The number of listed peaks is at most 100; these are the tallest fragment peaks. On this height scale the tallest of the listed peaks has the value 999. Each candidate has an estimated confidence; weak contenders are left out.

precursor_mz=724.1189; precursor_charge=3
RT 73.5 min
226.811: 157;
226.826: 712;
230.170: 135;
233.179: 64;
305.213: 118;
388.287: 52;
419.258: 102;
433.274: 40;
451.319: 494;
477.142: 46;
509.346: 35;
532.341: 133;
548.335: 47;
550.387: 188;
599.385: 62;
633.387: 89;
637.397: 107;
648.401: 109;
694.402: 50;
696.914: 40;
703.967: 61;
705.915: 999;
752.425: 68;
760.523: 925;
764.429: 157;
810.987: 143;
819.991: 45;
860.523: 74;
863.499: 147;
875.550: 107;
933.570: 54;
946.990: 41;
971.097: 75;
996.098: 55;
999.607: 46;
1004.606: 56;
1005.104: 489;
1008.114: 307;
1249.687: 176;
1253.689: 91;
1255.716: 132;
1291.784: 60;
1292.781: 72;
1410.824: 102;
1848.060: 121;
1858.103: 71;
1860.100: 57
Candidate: (tmtpro)-NLTMVK(tmtpro)DPLVK(tmtpro) (confidence 0.99)
PTMs: a TMTpro tag on the N-terminus, a TMTpro tag on K6 and a TMTpro tag on K11
Elemental formula: C80[13C]21H175N17[15N]6O25S
Intensity explained: 54%
Bond coverage: 9 of 10
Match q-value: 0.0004
Precursor neutral mass: 2169.335 Da
Stretches of unproven order: P8-L9
Matched peaks: tag ion = 305.213, b1 = 419.258, y1 = 451.319, b2 = 532.341, int(K(tmtpro)D) = 548.335, y2 = 550.387, b3 = 633.387, b6²⁺ = 648.401, b7-H2O²⁺ = 696.914, y7²⁺ = 703.967, b7²⁺ = 705.915, y4 = 760.523, b4 = 764.429, b9²⁺ = 810.987, b10²⁺ = 860.523, b5 = 863.499, y5 = 875.550, b7 = 1410.824

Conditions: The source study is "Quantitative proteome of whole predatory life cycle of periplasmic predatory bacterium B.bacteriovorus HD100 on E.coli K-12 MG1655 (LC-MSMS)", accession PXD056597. The sample material stems from Bdellovibrio bacteriovorus HD100. Sample details: strain: HD100 and K-12 MG1655; material: cell pellet; genotype: wild type; medium: Ca/HEPES buffer. Cleaved with trypsin. Instrument used: Orbitrap Fusion Lumos.